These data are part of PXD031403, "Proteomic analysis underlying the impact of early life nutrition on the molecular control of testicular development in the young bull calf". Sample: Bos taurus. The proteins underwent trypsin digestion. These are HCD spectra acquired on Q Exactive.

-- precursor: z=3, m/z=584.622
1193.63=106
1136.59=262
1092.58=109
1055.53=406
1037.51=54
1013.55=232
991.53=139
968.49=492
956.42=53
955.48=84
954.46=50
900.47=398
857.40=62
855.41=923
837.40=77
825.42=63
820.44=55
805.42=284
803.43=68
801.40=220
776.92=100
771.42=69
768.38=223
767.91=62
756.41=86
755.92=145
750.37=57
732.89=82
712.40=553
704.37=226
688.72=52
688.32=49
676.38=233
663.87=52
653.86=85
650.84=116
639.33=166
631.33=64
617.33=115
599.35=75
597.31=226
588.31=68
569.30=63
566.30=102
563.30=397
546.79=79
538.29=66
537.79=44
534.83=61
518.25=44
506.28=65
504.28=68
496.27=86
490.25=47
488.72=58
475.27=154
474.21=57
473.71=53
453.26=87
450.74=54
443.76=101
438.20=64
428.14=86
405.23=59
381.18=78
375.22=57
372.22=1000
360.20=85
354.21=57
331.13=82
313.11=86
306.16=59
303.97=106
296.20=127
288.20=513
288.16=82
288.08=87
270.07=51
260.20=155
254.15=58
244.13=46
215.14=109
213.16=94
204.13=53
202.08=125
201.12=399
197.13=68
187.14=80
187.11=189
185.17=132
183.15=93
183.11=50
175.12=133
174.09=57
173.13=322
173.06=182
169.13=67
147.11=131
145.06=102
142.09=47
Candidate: DGDGTITTK(cm)ELGTVMR
Certainty: 75%
What each peak is:
y_1 +R	175.12
y_2 +M	306.16
y_3 +V	405.23
y_4 +T	506.28
y_5 +G	563.30
y_6 +L	676.38
y_7 +E	805.42
y_8 +K(cm)	991.53
y_8^2	496.27
y_9 +T	1092.58
y_9^2	546.79
y_10 +T	1193.63
y_10^2	597.31
y_11^2 +I	653.86
y_12^2 +T	704.37
y_13^2 +G	732.89
b_2 +DG	173.06
b_3 +D	288.08
y_9-18^2	537.79
y_9-17^2	538.29
y_10-18^2	588.31
b_3-18	270.07
b_5-18	428.14
a_2	145.06
internal GDGT	331.13
internal TTK(cm)E	518.25